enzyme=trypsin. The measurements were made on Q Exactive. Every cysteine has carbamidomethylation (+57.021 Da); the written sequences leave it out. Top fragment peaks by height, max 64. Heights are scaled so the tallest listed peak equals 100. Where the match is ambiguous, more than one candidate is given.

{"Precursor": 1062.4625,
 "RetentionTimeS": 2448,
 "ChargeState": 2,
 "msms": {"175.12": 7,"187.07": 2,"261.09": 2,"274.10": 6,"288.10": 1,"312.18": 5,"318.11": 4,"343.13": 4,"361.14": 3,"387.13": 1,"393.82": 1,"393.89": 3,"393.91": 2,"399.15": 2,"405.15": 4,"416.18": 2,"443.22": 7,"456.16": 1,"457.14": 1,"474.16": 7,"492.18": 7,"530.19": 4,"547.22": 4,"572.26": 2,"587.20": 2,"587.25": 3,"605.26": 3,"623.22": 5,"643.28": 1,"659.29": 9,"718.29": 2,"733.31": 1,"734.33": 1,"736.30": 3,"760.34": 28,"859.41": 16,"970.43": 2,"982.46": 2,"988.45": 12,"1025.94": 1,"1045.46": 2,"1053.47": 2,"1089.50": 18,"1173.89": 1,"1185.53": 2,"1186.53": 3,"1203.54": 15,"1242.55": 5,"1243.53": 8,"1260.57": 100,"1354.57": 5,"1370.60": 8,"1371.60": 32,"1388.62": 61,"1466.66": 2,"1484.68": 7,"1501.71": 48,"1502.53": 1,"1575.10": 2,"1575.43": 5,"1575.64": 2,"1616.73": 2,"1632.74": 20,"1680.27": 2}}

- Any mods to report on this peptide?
  No.

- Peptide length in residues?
  Length: 19 residues.

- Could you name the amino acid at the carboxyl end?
  That is arginine (R).

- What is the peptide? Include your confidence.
  1. MSSGEMLQGNTEVTSEMHR (confidence 0.99)

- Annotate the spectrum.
  175.12 (y1); 187.07 (internal-GE); 261.09 (internal-EM); 274.10 (internal-SGE); 288.10 (b3-H2O); 312.18 (y2); 318.11 (internal-GEM); 361.14 (internal-SSGE); 405.15 (internal-SGEM); 443.22 (y3); 474.16 (b5-H2O); 492.18 (b5); 572.26 (y4); 623.22 (b6); 659.29 (y5); 718.29 (b7-H2O); 736.30 (b7); 760.34 (y6); 859.41 (y7); 970.43 (y8-H2O); 988.45 (y8); 1053.47 (p-H2O++); 1089.50 (y9); 1185.53 (y10-H2O); 1186.53 (y10-H2O iso1); 1203.54 (y10); 1242.55 (y11-H2O); 1243.53 (y11-NH3); 1260.57 (y11); 1370.60 (y12-H2O); 1371.60 (y12-NH3); 1388.62 (y12); 1484.68 (y13-NH3); 1501.71 (y13); 1632.74 (y14)

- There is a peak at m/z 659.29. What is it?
  m/z 659.29 = y5; the last 5 residues (SEMHR), charge 1+.

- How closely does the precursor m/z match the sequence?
  Calc. m/z 1062.4614, error +1.1 ppm.